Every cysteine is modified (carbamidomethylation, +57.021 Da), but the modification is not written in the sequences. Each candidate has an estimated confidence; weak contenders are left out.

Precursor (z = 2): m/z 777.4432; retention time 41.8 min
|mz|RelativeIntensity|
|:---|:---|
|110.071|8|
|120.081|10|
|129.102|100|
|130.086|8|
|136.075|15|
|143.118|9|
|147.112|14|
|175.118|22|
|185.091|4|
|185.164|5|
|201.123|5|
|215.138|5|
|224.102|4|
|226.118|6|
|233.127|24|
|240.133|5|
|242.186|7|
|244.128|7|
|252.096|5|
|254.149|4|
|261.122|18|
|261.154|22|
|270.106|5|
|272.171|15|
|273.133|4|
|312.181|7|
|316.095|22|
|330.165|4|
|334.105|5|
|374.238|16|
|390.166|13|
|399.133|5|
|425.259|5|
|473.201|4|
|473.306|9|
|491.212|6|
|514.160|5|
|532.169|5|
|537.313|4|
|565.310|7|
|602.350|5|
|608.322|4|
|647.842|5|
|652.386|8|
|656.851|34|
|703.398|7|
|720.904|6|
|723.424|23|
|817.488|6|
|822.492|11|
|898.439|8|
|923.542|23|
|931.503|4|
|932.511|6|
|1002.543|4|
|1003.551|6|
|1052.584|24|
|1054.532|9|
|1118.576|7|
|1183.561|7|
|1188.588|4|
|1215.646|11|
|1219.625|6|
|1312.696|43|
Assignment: LKPYETVANLIHR, probability 99%
Chemical formula: C71H116N20O19 | Monoisotopic mass: 1552.8726 Da | Error: -0.5 ppm | From protein: Annexin (PHATR_44109, B5Y5D4) | Species: Phaeodactylum tricornutum | Residues the ladder does not order: N9-L10
Marked peaks: 175.12 (y(1) +R), 312.18 (y(2) +H), 425.26 (y(3) +I), 652.39 (y(5) +NL), 723.42 (y(6) +A), 822.49 (y(7) +V), 923.54 (y(8) +T), 1052.58 (y(9) +E), 1215.65 (y(10) +Y), 608.32 (y(10)^2), 1312.70 (y(11) +P), 656.85 (y(11)^2), 720.90 (y(12)^2 +K), 242.19 (b(2) +LK), 565.31 (b(10)^2), 647.84 (y(11)-H2O^2), 330.17 (internal ETV), 390.17 (internal PYE), 491.21 (internal PYET), 110.07 (imm H), 136.08 (imm Y)
Looks chimeric with: EGM(+15.99)TDADLTEVINK, charge 2, m/z 776.36; its peaks: 147.11 (y(1)), 261.15 (y(2)), 334.11 (b(3)), 374.24 (y(3)), 473.31 (y(4)), 602.35 (y(5)), 703.40 (y(6)), 931.50 (y(8)), 1002.54 (y(9))

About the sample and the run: The biological source of the sample is Phaeodactylum tricornutum. Proteins were subjected to digestion with trypsin. The instrument used was Q Exactive Plus.